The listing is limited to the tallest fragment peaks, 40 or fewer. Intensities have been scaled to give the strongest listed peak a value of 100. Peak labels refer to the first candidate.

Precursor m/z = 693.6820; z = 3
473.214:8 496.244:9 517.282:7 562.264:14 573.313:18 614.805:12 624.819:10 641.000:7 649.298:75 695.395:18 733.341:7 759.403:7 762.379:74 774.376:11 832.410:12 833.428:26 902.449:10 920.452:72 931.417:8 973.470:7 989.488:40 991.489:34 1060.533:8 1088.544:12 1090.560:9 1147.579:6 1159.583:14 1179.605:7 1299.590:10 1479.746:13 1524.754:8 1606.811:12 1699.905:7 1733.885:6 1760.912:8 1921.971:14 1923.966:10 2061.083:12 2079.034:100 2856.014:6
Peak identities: y4 (562.264); y5 +S (649.298); y6 +L (762.379); y7 +A (833.428); y8 +S (920.452); y9 +A (991.489); y9^2+ (496.244); y10 +V (1090.560); y11 +G (1147.579); y12^2+ +T (624.819); y15 +KMV (1606.811); y17^3+ +WQ (641.000); b4 (473.214); b9 (989.488); b10 +V (1088.544); b11 +A (1159.583); b15^2+ (759.403); b17 +SR (1760.912); b18 +Y (1923.966); y8-H2O (902.449); y9-H2O (973.470); b12-H2O^2+ (614.805); precursor (2079.034)
Possible identities:
  ASWQKMVTGVASALSSRYH (prob. 0.99)
Modifications: none | Theoretical neutral mass: 2078.0367 Da | Bond coverage: 13 of 18 | Protein's organism: Homo sapiens | Observed mass: 2078.024 Da | Order not fixed by the main ion series: A1-S2, W3-Q4, K5-V7, S16-R17

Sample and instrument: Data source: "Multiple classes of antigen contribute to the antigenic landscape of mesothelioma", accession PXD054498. Origin (species): Homo sapiens. Sample details: material: pleural effusion cells; clinical group: epithelioid malignant pleural mesothelioma; extract: HLA class I peptides (W6/32 immunoprecipitation). The peptides went into the measurement without being digested by a protease. The mass spectrometer used for acquisition was Bruker Daltonics timsTOF series.